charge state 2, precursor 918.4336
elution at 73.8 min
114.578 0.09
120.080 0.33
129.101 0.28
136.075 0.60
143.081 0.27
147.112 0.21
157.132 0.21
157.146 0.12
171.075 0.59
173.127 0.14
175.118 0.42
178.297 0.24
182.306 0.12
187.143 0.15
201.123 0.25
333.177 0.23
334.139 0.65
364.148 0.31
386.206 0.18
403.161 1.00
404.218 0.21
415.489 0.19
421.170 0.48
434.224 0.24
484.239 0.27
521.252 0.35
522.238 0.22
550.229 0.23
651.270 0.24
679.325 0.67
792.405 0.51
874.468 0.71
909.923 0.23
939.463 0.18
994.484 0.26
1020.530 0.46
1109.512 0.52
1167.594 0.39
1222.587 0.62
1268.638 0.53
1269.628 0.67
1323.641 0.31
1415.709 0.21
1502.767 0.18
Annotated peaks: 147.112 is y1 +K, 333.177 is y3 +AD, 434.224 is y4 +T, 521.252 is y5 +S, 679.325 is y7 +GT, 792.405 is y8 +I, 1020.530 is y10 +DI, 1167.594 is y11 +F, 1268.638 is y12 +T, 1415.709 is y13 +F, 1502.767 is y14 +S, 171.075 is b2 +(+26)-SG, 334.139 is b3 +Y, 421.170 is b4 +S, 129.101 is y1-H2O, 403.161 is b4-H2O, 550.229 is b5-H2O, 651.270 is b6-H2O, 143.081 is a2, 909.923 is precursor-NH3++, 364.148 is TFD internal, 120.080 is imm(F), 136.075 is imm(Y)
Candidate peptides:
  (+26)-SGYSFTFDIIGTSTADK (confidence 85%)
Modified residues: an acetaldehyde adduct on the N-terminus
Mass error: -5.4 ppm
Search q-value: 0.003
Taxon: Methanococcus maripaludis
Neutral mass: 1834.853 Da
Order not shown by the fragments: S1-G2, D8-I9, G11-T12, A15-D16

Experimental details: Sample organism: Methanococcus maripaludis. The study identifies proteins that interact with the nickel metallochaperones HypA and HypB in the methanogen Methanococcus maripaludis. Strep-tagged HypA or HypB was overexpressed in M. maripaludis and affinity purified, and co-purifying proteins were identified by LC-MS/MS. Sample details: material: Strep-Tactin affinity-purified protein complexes. For digestion, trypsin was used. Instrument: Orbitrap Fusion Lumos.